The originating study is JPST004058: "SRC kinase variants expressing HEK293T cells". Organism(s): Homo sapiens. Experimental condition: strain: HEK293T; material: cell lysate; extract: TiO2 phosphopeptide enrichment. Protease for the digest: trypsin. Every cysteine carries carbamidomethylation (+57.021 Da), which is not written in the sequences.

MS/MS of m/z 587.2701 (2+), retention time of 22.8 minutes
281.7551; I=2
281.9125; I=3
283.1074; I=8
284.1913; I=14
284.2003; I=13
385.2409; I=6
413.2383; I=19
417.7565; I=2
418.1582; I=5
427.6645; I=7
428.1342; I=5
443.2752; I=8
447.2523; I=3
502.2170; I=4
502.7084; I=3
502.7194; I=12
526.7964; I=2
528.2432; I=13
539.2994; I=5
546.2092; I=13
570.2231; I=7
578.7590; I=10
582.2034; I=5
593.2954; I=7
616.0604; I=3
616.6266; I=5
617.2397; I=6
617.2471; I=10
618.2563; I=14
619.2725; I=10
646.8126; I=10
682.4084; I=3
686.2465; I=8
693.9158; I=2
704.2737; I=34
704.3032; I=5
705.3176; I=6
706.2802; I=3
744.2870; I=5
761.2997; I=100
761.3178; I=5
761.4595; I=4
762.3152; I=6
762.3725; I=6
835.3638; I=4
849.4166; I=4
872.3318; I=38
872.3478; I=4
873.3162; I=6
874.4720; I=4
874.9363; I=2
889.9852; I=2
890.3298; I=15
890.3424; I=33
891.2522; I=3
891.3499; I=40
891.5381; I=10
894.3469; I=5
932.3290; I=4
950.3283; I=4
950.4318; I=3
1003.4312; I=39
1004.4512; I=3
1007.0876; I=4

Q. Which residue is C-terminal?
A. Residue: arginine (R).

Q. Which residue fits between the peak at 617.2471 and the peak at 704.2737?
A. That is a gap of 87.0266, so it matches serine (S) (residue mass 87.0320).

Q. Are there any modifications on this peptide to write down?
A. Yep: phosphorylation on Y9.

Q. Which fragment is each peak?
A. 546.2092 [y3] | 617.2471 [y4] | 704.2737 [y5] | 761.2997 [y6] | 890.3424 [y7] | 1003.4312 [y8] | 502.2170 [y8^2] | 284.2003 [b3] | 413.2383 [b4] | 872.3318 [y7-H2O] | 873.3162 [y7-NH3] | 578.7590 [precursor-NH3^2]

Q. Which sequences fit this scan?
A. GLIEGSAQY[Phospho]R (prob. 99%)

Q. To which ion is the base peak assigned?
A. The identity of the m/z 761.2997 peak is y6: the last 6 residues (GSAQYR), charge 1+.

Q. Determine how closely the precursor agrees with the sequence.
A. theoretical_mz=587.2686; error=+2.5 ppm.